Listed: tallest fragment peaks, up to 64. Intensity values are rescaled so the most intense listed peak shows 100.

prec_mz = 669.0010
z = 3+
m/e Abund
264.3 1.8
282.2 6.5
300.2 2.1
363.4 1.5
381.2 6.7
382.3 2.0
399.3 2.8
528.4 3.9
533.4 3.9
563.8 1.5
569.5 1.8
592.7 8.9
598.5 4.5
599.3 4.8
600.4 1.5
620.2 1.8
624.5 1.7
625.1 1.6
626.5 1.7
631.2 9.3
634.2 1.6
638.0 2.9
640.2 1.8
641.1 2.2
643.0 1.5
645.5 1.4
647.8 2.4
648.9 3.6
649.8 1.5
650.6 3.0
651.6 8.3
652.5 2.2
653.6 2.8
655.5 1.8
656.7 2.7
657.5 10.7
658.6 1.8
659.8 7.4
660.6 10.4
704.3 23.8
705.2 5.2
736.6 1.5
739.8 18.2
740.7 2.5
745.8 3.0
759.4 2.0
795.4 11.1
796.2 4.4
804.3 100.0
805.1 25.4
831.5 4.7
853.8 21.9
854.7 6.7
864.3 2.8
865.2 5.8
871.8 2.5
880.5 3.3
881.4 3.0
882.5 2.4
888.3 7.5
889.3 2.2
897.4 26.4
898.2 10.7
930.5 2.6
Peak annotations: 804.3: y14²⁺ | 897.4: y7 or y16²⁺ | 704.3: y12²⁺ | 853.8: y15²⁺ | 739.8: y13²⁺ | 795.4: y14-H2O²⁺ or y14-NH3²⁺ | 381.2: b4-H2O | 282.2: b3-H2O | 599.3: b6 | 528.4: b5 | 399.3: b4 | 300.2: b3 | 382.3: b4-H2O+i | 600.4: b6+i
Candidate sequences:
- DPSVEAPLALDEQHQEVK - 99%
Modified residues: none
Formula: C86H137N23O32
Theoretical neutral mass: 2003.9800 Da
Intensity explained: 53%
Bonds covered: 4 of 17
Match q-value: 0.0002
Observed mass: 2003.981 Da

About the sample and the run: The analysed material came from Selaginella moellendorffii. Conditions of this sample: run type: fraction series; material: green tissue; extract: native protein extract, size exclusion chromatography; fraction: SEC fraction 12. Proteins were subjected to digestion with trypsin. What were the spectra measured on? Orbitrap Fusion Lumos. Fragments were measured at unit resolution, so match them within 0.5 m/z.